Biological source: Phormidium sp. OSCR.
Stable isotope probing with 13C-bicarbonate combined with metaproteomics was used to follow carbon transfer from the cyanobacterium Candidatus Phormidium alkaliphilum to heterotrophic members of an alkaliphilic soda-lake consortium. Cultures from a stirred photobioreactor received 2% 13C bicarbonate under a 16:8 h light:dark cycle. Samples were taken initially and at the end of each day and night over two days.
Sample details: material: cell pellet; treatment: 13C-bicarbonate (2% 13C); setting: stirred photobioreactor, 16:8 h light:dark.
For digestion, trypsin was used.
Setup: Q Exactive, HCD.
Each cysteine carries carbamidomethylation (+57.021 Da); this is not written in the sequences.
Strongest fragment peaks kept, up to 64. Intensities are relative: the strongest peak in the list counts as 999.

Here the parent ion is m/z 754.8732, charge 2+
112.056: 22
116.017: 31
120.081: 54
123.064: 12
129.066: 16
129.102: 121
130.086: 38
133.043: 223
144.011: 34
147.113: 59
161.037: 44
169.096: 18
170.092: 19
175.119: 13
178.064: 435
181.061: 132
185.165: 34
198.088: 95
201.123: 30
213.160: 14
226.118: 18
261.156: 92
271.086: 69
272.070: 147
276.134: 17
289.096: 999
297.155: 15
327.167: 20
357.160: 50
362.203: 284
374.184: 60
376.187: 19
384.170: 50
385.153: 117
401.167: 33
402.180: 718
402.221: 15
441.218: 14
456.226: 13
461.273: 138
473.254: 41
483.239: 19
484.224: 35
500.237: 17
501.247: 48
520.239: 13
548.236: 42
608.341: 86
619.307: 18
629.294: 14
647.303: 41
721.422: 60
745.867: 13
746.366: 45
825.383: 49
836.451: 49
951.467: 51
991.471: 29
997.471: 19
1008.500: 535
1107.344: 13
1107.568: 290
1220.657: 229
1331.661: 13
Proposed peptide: CQLVGDDLFVTNK (confidence 0.99)
Formula: C65H105N17O22S
Theoretical neutral mass: 1507.7341 Da
Mass error: -1.5 ppm
What each peak is: 289.10 [b2+], 402.18 [b3+], 1008.50 [y9+], 1107.57 [y10+], 362.20 [y3+], 1220.66 [y11+], 133.04 [a1+], 272.07 [b2-NH3+], 461.27 [y4+], 129.10 [y1-H2O+], 385.15 [b3-NH3+], 261.16 [y2+], 608.34 [y5+], 271.09 [b2-H2O+], 374.18 [a3+], 721.42 [y6+], 147.11 [y1+], 120.08 [imm F], 384.17 [b3-H2O+], 836.45 [y7+], 501.25 [b4+], 746.37 [p-NH3++], 473.25 [a4+], 130.09 [y1-NH3+], 484.22 [b4-NH3+], 185.17 [int(LV-CO)], 401.17 [int(GDDL)], 201.12 [int(VT)], 991.47 [y9-NH3+], 376.19 [int(DLF)], 483.24 [b4-H2O+], 213.16 [int(LV)], 745.87 [p-H2O++]